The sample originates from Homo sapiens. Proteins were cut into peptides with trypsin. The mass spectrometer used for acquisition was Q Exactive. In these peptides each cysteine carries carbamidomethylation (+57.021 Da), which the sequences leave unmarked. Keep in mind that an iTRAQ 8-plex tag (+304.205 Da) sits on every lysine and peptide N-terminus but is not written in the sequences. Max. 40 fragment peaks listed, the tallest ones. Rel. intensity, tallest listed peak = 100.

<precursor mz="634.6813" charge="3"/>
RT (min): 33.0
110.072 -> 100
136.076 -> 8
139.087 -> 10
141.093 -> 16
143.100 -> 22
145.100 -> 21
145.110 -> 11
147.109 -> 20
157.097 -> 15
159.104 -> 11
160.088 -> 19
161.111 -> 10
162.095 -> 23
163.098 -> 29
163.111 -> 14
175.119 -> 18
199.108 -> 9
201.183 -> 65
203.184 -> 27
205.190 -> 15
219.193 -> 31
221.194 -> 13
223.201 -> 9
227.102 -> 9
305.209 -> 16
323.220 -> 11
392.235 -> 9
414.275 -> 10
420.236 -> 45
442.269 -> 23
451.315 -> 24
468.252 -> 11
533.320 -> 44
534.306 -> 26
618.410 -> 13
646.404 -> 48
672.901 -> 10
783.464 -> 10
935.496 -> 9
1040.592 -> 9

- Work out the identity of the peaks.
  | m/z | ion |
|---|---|
| 110.072 | Imm-H |
| 305.209 | whole tag |
| 392.235 | b4^2+ |
| 420.236 | b1 |
| 451.315 | y1 |
| 468.252 | y5^2+ |
| 533.320 | b2 |
| 618.410 | a3 |
| 646.404 | b3 |
| 783.464 | b4 |
| 935.496 | y5 |

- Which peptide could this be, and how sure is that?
  DLLHPSPEEEK, secure, 99%